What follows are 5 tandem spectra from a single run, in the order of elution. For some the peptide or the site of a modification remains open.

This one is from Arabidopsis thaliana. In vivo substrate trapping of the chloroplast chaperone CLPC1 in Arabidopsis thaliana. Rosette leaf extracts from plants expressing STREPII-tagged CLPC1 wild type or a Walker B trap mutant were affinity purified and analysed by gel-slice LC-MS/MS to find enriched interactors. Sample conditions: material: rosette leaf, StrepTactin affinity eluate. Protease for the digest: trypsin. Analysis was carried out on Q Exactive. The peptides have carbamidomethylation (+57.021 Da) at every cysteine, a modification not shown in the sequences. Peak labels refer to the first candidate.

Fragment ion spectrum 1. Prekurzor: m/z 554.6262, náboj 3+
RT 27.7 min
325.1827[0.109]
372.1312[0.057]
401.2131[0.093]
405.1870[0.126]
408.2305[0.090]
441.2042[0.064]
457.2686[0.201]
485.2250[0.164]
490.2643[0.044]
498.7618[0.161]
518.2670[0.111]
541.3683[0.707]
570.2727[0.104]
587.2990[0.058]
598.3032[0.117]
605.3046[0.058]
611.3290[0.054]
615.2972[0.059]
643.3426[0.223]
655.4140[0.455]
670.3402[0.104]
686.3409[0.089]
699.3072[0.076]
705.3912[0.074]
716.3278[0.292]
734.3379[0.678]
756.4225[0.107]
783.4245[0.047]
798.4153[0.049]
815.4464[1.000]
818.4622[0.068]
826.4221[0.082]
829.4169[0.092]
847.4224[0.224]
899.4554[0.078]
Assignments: 541.37 y5; 655.41 y6; 815.45 y7; 408.23 y7^2; 405.19 b3; 518.27 b4; 734.34 b6; 847.42 b7; 798.42 y7-NH3; 670.34 b6-CH4SO; 716.33 b6-H2O; 783.42 b7-CH4SO; 829.42 b7-H2O; 372.13 int CNP
Top candidate: M[+15.9949]KELESICNPIIAK
Match probability: 90%
Alternatives: none found
Chemical formula: C71H124N18O23S2 | Bonds covered: 6 of 13 | Stretches of unproven order: M1-E3, E5-S6, P10-K14

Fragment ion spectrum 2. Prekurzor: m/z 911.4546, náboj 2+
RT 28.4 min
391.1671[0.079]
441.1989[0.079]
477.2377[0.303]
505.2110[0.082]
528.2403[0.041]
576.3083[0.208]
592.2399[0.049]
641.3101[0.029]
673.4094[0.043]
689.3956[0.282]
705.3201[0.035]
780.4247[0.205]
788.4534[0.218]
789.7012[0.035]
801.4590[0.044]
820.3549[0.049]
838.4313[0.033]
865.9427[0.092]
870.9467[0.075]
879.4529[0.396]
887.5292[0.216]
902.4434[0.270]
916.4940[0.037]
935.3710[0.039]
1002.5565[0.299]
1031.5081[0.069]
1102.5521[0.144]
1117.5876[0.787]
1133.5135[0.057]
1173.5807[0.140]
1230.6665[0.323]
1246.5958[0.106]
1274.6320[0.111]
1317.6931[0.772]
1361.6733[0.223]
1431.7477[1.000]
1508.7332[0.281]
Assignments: 477.24 y5; 576.31 y6; 689.40 y7; 788.45 y8; 887.53 y9; 1002.56 y10; 1117.59 y11; 1230.67 y12; 1317.69 y13; 1431.75 y14; 780.42 y15^2; 391.17 b3; 505.21 b4; 592.24 b5; 705.32 b6; 820.35 b7; 935.37 b8; 1133.51 b10; 1246.60 b11; 528.24 b5-CH4SO; 879.45 prec-CH4SO^2; 902.44 prec-H2O^2
Top candidate: M[+15.9949]DKNSIDDVVLVGGSTR
Match probability: 99%
Alternatives: none found
Chemical formula: C74H128N22O29S | Bonds covered: 11 of 16 | Stretches of unproven order: M1-D2, G13-R17

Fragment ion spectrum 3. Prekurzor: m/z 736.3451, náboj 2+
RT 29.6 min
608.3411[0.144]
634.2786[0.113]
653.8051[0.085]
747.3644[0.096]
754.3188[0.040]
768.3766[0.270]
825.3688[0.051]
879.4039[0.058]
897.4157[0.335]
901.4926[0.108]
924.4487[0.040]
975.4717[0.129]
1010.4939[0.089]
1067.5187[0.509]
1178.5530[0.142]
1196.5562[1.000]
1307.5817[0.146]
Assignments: 608.34 y6; 768.38 y7; 897.42 y8; 1010.49 y9; 1067.52 y10; 1196.56 y11; 879.40 y8-H2O; 1178.55 y11-H2O; 653.81 y12-H2O^2; 1307.58 b12-H2O
Top candidate: FQEGLECGGAYLK
Match probability: 98%
Alternatives: none found
Chemical formula: C65H98N16O21S | Bonds covered: 6 of 12 | Stretches of unproven order: F1-Q2, G8-K13

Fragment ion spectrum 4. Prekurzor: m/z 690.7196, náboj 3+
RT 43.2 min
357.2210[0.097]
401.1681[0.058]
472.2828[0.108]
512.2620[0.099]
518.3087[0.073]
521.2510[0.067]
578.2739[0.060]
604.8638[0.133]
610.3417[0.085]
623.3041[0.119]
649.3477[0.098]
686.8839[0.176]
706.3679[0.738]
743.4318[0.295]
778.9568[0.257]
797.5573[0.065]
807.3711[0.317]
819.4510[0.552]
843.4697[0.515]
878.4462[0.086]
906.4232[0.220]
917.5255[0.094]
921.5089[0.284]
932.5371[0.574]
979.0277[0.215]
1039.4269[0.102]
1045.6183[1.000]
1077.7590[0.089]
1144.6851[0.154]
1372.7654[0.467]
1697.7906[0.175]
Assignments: 518.31 y4; 649.35 y5; 706.37 y6; 819.45 y7; 932.54 y8; 1045.62 y9; 1144.69 y10; 1372.77 y12; 686.88 y12^2; 743.43 y13^2; 778.96 y14^2; 843.47 y15^2; 921.51 y17^2; 979.03 y18^2; 401.17 int DGVE
Top candidate: IDGVEALNNVLLIGMTNRK
Match probability: 99%
Alternatives: none found
Chemical formula: C89H156N26O28S | Bonds covered: 13 of 18 | Stretches of unproven order: G3-V4, T16-K19

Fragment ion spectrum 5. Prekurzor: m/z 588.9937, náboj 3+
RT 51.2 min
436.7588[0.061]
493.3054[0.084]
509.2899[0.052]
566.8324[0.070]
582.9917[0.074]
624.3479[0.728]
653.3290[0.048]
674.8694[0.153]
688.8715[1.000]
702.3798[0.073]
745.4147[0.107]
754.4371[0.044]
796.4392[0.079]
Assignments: 436.76 b7^2; 493.31 b8^2; 566.83 b9^2; 624.35 b10^2; 688.87 b11^2; 745.41 b12^2; 582.99 prec-H2O^3
Top candidate: RRPYTVVLFDEIEK
Match probability: 55%
Alternatives: RRPYSVILFDEIEK [25%]
The fragments do not clearly separate these candidates.